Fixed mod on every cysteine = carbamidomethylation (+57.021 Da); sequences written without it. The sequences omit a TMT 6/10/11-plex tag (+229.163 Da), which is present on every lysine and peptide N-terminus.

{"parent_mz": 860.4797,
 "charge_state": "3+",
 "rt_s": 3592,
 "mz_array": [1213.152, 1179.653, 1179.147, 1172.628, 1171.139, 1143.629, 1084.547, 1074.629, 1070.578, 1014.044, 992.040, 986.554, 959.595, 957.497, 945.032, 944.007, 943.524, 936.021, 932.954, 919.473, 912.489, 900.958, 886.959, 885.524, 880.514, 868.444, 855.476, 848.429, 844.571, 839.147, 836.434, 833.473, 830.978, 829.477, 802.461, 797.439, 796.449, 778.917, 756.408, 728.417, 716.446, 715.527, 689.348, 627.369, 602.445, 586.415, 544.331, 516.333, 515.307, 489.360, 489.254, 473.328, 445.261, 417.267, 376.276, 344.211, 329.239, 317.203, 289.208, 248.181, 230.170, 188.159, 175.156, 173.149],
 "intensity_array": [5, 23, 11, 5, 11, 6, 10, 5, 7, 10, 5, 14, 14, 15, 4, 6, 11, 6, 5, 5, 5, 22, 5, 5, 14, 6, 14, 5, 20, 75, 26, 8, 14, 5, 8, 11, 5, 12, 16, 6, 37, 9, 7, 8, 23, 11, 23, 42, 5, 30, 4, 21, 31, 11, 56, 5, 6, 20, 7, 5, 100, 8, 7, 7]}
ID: SQVM(+15.99)EVGGDKDDEIILK, confident
PTMs: oxidation on M4
Theoretical neutral mass: 2578.4133 Da
Intensity explained: 64%
Bonds covered: 14 of 16
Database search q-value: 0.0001
Source protein: MKI67 FHA domain-interacting nucleolar phosphoprotein (Nifk, Q91VE6)
Observed mass: 2578.417 Da
Fragment annotation: cleaved tag at 230.170, prec-CH4SO^3 at 839.147, y1 at 376.276, a3 at 516.333, y8^2 at 716.446, b2 at 445.261, y2 at 489.360, y3 at 602.445, b3 at 544.331, y5 at 844.571, b1 at 317.203, b5-CH4SO at 756.408, y11^2 at 830.978, y6 at 959.595, y12^2 at 880.514, b6-CH4SO at 855.476, a2 at 417.267, b9-CH4SO at 1084.547, y4 at 715.527, b4-CH4SO at 627.369, a1 at 289.208, y13-H2O^2 at 936.021, b6 at 919.473, y7 at 1074.629, b13^2 at 932.954, y13^2 at 945.032

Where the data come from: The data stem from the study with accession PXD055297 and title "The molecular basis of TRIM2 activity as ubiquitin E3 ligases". Species in the dataset: Homo sapiens and Mus musculus. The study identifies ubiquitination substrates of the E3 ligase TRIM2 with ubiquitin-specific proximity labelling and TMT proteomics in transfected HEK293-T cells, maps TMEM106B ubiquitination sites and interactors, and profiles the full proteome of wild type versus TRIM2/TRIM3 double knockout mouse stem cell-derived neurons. Sample details: method: TMT isobaric labelling, high pH reversed-phase fractionation, nanoLC-MS/MS DDA; fraction: fraction 11. The proteins underwent trypsin digestion. Ions fragmented via HCD.